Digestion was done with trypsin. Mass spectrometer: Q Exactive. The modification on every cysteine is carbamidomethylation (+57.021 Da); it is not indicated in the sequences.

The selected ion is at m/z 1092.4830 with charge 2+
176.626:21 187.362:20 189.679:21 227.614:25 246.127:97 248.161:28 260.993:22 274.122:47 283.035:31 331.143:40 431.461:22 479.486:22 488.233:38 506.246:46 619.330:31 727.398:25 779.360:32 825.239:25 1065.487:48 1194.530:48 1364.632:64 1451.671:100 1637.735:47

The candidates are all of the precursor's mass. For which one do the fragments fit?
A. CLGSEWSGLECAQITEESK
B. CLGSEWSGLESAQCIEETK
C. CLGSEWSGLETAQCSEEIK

B. Compare the matched b and y ions: 7 for A, 11 for B and 7 for C.

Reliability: 99%
Fragment assignments: 248.161 (y2); 506.246 (y4); 619.330 (y5); 779.360 (y6); 1065.487 (y9); 1194.530 (y10); 1364.632 (y12); 1451.671 (y13); 1637.735 (y14); 274.122 (b2); 331.143 (b3); 488.233 (y4-H2O); 246.127 (a2)